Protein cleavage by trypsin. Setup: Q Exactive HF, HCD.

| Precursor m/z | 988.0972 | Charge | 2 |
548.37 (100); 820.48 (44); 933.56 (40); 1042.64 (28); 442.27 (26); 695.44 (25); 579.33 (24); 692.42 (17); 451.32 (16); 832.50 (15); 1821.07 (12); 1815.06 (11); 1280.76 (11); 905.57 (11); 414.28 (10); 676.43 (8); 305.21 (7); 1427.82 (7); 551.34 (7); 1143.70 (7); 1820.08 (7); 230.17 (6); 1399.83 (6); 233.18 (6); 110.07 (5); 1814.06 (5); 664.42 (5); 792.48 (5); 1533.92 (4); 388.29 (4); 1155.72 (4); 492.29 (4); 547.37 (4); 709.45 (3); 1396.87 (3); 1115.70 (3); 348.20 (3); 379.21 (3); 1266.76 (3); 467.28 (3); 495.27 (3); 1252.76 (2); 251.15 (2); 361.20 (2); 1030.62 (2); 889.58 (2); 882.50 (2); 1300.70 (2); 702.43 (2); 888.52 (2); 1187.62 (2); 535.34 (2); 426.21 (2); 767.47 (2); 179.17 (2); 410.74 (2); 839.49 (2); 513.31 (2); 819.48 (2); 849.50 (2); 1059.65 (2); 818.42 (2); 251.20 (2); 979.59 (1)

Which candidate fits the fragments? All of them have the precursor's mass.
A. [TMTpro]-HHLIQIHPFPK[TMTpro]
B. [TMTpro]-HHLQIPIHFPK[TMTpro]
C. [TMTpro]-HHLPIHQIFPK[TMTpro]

Pick B, [TMTpro]-HHLQIPIHFPK[TMTpro].

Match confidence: very strong
Ion assignments: 110.07 = immonium H; 251.15 = int(HL); 305.21 = cleaved tag; 348.20 = int(PIH); 379.21 = int(HLQ); 414.28 = a1+; 442.27 = b1+; 451.32 = y1+; 467.28 = b5++; 492.29 = int(HLQI); 495.27 = int(PIHF); 513.31 = y6-NH3++; 548.37 = y2+; 551.34 = a2+; 579.33 = b2+; 664.42 = a3+; 692.42 = b3+; 695.44 = y3+; 767.47 = y10++; 792.48 = a4+; 820.48 = b4+; 832.50 = y4+; 905.57 = a5+; 933.56 = b5+; 979.59 = precursor-NH3++; 1030.62 = b6+; 1042.64 = y6+; 1115.70 = a7+; 1143.70 = b7+; 1155.72 = y7+; 1252.76 = a8+; 1266.76 = y8-NH3+; 1280.76 = b8+; 1396.87 = y9+; 1399.83 = a9+; 1427.82 = b9+; 1533.92 = y10+